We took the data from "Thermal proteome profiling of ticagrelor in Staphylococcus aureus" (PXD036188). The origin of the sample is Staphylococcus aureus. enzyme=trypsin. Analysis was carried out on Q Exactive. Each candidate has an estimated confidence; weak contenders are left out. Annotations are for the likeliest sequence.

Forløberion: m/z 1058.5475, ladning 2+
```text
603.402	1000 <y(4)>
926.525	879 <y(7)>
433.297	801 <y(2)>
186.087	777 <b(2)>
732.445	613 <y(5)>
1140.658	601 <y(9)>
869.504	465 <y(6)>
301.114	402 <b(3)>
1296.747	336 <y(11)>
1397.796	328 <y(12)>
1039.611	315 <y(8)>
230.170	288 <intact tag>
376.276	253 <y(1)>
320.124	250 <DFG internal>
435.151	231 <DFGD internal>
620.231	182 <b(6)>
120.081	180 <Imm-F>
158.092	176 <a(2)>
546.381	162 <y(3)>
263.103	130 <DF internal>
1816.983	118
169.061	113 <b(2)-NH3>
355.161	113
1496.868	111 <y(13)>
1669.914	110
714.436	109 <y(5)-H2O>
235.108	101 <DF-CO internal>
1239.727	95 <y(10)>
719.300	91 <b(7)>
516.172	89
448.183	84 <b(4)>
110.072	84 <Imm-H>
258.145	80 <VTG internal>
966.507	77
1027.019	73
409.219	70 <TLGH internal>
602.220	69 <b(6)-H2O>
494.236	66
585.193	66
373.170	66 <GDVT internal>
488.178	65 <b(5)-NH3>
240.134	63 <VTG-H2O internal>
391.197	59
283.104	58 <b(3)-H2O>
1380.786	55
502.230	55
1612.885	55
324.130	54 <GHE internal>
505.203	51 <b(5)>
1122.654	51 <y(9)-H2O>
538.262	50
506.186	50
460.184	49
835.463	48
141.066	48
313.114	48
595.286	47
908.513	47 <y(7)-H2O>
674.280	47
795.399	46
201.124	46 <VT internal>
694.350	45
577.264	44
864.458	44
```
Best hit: NADFGDVTGVTLGHEGIGK[+229.1629] [confident, 99%]
Modifications: a TMT 6/10/11-plex tag on K19
Formula: C89[13C]4H147N24[15N]O31
Theoretical neutral mass: 2115.0799 Da
Matched intensity: 87%
Cleavages seen: 17 of 18
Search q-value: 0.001
Source protein: Alcohol dehydrogenase (adh, Q99W07)
Location: 45-63